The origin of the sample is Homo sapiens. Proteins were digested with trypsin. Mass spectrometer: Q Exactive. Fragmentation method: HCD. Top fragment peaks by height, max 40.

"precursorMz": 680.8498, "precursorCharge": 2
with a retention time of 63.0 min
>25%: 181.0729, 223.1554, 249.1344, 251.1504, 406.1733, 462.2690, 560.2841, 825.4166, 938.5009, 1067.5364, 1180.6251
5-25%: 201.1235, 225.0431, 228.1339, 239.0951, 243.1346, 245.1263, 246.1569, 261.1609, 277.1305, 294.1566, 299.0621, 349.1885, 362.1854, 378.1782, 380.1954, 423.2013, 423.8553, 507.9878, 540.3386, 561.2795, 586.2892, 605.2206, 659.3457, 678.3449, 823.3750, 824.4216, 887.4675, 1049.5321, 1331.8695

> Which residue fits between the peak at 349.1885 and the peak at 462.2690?
Observed 113.0805, residue mass 113.0841, matched to leucine or isoleucine (L/I).

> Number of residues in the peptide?
It has 11 residues.

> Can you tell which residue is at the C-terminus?
Arginine (R)

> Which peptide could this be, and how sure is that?
[+43.0058]-HIEIFTDLSSR
Confidence: 85%
Not ruled out: anything else 15%

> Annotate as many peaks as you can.
1067.5364 y9, 825.4166 y7, 938.5009 y8, 181.0729 b1, 462.2690 y4, 1180.6251 y10, 294.1566 b2, 678.3449 y6, 1049.5321 y9-H2O, 243.1346 int. IE, 423.2013 b3, 201.1235 int. LS, 349.1885 y3, 245.1263 y2-NH3, 261.1609 int. IF

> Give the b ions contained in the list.
b1, b2 and b3.

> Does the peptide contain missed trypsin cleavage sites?
There are none.

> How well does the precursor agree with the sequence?
The calculated m/z comes out at 680.8464, for an error of +5.0 ppm.

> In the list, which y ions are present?
y3, y4, y6, y7, y8, y9 and y10.